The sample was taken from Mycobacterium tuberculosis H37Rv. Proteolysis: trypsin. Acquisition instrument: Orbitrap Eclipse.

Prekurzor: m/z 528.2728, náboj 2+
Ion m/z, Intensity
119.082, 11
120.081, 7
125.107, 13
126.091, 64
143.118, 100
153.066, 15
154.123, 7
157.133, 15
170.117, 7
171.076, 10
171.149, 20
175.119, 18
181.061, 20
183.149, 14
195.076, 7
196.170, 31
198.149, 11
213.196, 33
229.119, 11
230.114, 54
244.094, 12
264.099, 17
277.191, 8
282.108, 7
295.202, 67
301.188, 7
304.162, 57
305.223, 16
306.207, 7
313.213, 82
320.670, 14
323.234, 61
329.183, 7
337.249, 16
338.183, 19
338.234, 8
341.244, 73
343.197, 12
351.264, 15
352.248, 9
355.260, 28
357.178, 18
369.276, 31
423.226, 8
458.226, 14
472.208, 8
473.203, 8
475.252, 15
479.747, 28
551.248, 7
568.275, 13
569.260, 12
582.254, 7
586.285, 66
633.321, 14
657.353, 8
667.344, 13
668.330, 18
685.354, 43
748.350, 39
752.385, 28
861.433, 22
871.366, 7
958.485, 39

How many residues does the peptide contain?
9 residues in total.

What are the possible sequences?
PPLDITDER, probability 99%

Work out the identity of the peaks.
  175.12 y1
  304.16 y2
  423.23 b4
  479.75 y8(2+)
  633.32 y5
  748.35 y6
  752.39 b7
  861.43 y7
  958.49 y8

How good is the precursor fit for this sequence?
The theoretical m/z is 528.2720, which gives an error of +1.5 ppm.

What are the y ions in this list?
y1, y2, y5, y6, y7 and y8.